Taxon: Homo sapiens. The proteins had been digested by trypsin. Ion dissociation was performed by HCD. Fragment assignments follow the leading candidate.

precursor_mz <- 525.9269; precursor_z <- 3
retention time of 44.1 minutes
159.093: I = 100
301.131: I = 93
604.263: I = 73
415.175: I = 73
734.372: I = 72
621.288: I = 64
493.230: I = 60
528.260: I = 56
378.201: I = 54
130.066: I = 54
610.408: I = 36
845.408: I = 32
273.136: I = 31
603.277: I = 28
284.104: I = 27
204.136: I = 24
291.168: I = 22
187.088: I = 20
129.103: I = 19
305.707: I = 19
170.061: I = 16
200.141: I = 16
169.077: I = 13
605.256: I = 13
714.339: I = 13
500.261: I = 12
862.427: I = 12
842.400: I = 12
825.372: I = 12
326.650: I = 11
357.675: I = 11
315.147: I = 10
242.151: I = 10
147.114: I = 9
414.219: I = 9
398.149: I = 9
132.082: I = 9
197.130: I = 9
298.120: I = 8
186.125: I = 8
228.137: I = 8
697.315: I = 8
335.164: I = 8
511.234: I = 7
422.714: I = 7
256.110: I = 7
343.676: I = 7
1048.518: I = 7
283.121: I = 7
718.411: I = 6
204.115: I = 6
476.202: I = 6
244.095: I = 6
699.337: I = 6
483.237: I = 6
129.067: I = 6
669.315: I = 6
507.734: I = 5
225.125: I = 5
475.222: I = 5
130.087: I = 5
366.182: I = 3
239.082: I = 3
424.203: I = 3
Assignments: y_1-18 129.103, y_1-17 130.087, y_1 147.114, immonium W 159.093, y_2-18 186.125, internal NI-28 200.141, y_2 204.136, internal NI 228.137, internal QI 242.151, internal QD 244.095, a_2 273.136, b_2-18 283.121, b_2-17 284.104, y_3 291.168, b_2 301.131, internal WQ 315.147, y_4 378.201, b_3-17 398.149, internal WNI 414.219, b_3 415.175, y_8-18^2 422.714, y_5-18 475.222, y_5-17 476.202, y_5 493.230, b_4-17 511.234, b_4 528.260, y_6-18 603.277, y_6-17 604.263, y_6 621.288, b_5-17 697.315, b_5 714.339, y_7 734.372, b_6-17 825.372, b_6 842.400, y_8-17 845.408, y_8 862.427, y_9 1048.518
Candidate: NWNIWQIQDSSGK [98%]
Formula: C70H102N20O22; Theoretical neutral mass: 1574.7478 Da; Error: +7.0 ppm; Backbone bonds with an ion: 11 of 12; Protein match: Collagen alpha-1(IX) chain (COL9A1, P20849); Order not shown by the fragments: N1-W2